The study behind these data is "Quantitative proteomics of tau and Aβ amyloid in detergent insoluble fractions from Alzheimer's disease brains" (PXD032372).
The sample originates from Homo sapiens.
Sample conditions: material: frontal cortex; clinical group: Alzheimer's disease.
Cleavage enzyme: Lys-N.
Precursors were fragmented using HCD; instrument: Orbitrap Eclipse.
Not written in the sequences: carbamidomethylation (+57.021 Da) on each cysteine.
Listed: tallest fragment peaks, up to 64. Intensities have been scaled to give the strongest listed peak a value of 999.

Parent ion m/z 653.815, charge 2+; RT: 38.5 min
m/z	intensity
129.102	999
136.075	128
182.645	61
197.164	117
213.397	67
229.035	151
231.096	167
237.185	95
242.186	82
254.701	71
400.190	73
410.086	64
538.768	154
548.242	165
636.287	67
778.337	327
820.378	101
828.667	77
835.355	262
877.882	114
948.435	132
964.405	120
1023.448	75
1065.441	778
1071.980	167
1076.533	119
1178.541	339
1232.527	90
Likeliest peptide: KLTADFREDPD
Probability correct: 99%
PTMs: none | Chemical formula: C56H87N15O21 | Theoretical neutral mass: 1305.6201 Da | Explained intensity: 44% | Cleavages seen: 5 of 10 | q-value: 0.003 | Taxon: Homo sapiens | Observed mass: 1305.615 Da | Residues whose order the peaks leave open: A4-D5, F6-D9, P10-D11
What each peak is: y9 (1065.441) | y10 (1178.541) | y6 (778.337) | y2 (231.096) | internal DFRE (548.242) | b9++ (538.768) | y8 (964.405) | b9 (1076.533) | b2 (242.186)